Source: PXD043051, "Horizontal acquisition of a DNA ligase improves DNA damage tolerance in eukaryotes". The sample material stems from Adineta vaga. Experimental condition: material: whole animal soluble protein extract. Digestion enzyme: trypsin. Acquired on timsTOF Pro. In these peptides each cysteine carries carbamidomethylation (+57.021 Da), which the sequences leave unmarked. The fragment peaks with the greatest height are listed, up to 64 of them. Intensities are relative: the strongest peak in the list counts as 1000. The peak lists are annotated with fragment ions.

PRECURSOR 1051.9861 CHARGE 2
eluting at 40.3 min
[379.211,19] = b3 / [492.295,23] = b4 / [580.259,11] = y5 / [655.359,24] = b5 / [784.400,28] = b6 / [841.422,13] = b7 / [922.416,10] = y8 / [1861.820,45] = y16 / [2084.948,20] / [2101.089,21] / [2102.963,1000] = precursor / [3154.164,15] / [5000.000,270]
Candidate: IQHLYEGPQDDQVACAMK - 0.90
Mods: only the fixed ones
Molecular formula: C89H139N25O30S2
Calculated mass: 2101.9561 Da
Mass error: +0.7 ppm
Intensity explained: 78%
Bond coverage: 8 of 17
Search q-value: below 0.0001
Residues the ladder does not order: I1-Q2, P8-D10, D11-V13, A14-K18